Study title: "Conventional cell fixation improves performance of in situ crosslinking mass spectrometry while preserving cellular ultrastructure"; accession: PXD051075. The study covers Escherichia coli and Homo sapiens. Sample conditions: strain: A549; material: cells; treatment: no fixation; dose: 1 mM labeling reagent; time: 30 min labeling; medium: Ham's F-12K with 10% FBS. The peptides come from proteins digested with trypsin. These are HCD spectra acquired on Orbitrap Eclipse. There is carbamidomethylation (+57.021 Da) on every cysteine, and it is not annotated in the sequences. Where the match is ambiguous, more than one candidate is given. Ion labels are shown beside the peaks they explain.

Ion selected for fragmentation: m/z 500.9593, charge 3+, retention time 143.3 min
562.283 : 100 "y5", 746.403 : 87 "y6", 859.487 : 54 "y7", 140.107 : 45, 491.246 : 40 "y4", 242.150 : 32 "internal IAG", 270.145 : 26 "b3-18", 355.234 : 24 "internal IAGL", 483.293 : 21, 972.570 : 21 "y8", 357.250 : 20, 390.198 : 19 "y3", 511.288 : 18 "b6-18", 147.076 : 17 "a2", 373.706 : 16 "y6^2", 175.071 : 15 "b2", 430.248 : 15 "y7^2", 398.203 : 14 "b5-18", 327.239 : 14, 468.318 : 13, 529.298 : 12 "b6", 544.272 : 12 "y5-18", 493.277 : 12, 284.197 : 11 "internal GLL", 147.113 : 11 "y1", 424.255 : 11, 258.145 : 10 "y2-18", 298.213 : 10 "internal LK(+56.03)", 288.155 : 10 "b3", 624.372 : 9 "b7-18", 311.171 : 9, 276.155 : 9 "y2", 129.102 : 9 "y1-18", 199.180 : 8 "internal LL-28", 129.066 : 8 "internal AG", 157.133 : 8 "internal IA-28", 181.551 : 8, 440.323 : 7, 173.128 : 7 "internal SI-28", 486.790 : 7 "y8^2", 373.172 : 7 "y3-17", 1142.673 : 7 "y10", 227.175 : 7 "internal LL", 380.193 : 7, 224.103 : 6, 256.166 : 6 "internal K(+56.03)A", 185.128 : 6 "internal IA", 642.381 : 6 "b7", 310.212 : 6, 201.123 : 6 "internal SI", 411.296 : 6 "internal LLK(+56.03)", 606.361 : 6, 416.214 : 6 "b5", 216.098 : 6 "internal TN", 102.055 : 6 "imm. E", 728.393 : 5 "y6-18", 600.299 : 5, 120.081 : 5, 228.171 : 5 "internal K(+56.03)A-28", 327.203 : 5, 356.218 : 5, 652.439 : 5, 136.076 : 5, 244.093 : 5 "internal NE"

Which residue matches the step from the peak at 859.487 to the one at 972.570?
The observed gap, 113.083, agrees with the residue mass of leucine or isoleucine (L/I), 113.084.

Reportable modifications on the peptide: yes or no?
Reportable modification: yes; propionylation on K9.

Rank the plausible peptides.
SSIAGLLLK(+56.03)ATNEK
Posterior probability: 90%

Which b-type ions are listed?
b2, b3, b5, b6 and b7.

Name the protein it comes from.
Plectin (PLEC, Q15149, Homo sapiens), residues 2833 to 2846.

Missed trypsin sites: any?
No.

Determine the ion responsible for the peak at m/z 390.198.
You are looking at y3 at m/z 390.198, which corresponds to the last 3 residues (NEK), charge 1+.